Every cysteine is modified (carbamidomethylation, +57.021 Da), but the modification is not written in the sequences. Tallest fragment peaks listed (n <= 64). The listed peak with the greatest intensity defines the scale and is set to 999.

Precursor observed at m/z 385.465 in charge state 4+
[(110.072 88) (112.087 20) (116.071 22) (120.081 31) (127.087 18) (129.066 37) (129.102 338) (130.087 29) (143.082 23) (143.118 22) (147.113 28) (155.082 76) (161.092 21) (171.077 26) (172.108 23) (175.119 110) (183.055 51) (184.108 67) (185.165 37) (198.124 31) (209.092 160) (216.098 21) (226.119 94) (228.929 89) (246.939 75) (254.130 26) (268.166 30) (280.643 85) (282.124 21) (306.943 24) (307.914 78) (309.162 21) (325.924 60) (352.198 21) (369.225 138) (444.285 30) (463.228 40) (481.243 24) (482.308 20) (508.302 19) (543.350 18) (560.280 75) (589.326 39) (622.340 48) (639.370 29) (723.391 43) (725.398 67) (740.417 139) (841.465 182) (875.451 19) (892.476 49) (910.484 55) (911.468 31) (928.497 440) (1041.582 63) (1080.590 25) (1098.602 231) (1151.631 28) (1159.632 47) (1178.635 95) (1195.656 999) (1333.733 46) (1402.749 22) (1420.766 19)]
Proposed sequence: TNKPGLSTTNRPPR, probability 0.99
Cleavages seen: 10 of 13; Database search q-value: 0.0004; Precursor neutral mass: 1537.831 Da
Fragment assignments: immonium R-17 (112.09), internal PG-28 (127.09), internal PG (155.08), y1 (175.12), b2 (216.10), internal PGL (268.17), y3-17 (352.20), y3 (369.23), b5-17 (481.24), y4-17 (508.30), y11-18^2 (589.33), y5-17 (622.34), y5 (639.37), y6-17 (723.39), y6 (740.42), y7 (841.47), y8-18 (910.48), y8-17 (911.47), y8 (928.50), y9 (1041.58), y10-18 (1080.59), y10 (1098.60), y11-17 (1178.64), y11 (1195.66), y13-17 (1420.77)

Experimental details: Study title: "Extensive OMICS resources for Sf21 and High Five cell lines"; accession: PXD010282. The study covers Spodoptera frugiperda and Trichoplusia ni. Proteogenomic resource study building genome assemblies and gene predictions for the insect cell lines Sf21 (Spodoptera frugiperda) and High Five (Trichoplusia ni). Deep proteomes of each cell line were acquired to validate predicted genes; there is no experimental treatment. Experimental condition: strain: Sf21; material: cells; extract: tryptic peptides, high pH reversed-phase prefractionated; method: MaxQuant Andromeda peak list, HCD FTMS. Peptides were generated by digestion with trypsin. Fragments with a clear isotope pattern were recalculated as singly charged ions.